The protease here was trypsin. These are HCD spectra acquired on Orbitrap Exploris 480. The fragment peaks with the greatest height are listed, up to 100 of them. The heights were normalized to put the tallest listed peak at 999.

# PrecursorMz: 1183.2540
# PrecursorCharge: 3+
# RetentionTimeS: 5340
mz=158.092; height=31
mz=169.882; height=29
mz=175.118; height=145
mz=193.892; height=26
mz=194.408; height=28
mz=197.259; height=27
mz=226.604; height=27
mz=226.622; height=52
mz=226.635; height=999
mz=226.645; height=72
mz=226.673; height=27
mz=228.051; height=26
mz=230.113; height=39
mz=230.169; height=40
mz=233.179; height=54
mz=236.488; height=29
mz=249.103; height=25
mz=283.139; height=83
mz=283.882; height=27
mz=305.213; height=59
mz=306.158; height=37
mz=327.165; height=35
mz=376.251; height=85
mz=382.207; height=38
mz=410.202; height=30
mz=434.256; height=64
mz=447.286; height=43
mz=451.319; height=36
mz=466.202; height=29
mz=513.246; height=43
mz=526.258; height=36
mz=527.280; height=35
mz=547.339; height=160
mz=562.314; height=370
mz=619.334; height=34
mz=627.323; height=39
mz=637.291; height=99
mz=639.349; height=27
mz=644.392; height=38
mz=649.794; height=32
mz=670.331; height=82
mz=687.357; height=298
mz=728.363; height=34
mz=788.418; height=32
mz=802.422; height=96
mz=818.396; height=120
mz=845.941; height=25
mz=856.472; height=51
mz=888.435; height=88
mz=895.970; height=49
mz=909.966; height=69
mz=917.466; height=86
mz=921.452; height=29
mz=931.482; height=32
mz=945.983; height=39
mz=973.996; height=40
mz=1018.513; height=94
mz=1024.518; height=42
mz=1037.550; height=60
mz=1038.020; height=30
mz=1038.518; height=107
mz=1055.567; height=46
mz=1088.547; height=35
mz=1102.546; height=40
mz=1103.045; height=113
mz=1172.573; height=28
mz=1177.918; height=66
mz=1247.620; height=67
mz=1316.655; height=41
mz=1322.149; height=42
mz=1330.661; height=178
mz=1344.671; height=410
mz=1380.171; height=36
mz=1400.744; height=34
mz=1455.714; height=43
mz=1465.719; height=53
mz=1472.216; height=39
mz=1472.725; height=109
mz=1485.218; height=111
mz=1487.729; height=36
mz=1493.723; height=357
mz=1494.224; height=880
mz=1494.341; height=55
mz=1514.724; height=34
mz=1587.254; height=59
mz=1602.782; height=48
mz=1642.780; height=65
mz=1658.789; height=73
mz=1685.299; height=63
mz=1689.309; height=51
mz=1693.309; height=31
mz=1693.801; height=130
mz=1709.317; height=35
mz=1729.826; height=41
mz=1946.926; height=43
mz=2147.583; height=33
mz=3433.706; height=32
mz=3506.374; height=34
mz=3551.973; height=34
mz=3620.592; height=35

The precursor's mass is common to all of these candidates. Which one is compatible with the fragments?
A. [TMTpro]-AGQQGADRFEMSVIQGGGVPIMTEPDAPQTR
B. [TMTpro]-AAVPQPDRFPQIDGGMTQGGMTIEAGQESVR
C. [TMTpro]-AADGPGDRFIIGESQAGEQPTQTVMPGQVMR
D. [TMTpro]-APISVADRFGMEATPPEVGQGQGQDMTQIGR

C
b and y ion matches: 3 for A, 4 for B, 24 for C and 5 for D.

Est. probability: 99%
Annotation:
| m/z | ion |
|---|---|
| 158.092 | y1-NH3+ |
| 175.118 | y1+ |
| 230.113 | internal-TQ |
| 283.139 | internal-PGQ |
| 305.213 | cleaved tag |
| 306.158 | y2+ |
| 327.165 | internal-QPT |
| 376.251 | b1+ |
| 382.207 | internal-PGQV |
| 447.286 | b2+ |
| 513.246 | internal-PGQVM |
| 527.280 | internal-PTQTV |
| 562.314 | b3+ |
| 619.334 | b4+ |
| 670.331 | y6-NH3+ |
| 687.357 | y6+ |
| 802.422 | b13++ |
| 818.396 | y7+ |
| 845.941 | b14++ |
| 888.435 | b7+ |
| 909.966 | b15++ |
| 917.466 | y8+ |
| 973.996 | b17++ |
| 1018.513 | y9+ |
| 1038.518 | b18++ |
| 1102.546 | b19++ |
| 1247.620 | y11+ |
| 1322.149 | y24-NH3++ |
| 1330.661 | y24++ |
| 1344.671 | y12+ |
| 1400.744 | b11-NH3+ |
| 1455.714 | y13-NH3+ |
| 1472.725 | y13+ |
| 1485.218 | y28-NH3++ |
| 1493.723 | y28++ |
| 1494.224 | y28++ iso1 |
| 1658.789 | y15+ |
| 1729.826 | y16+ |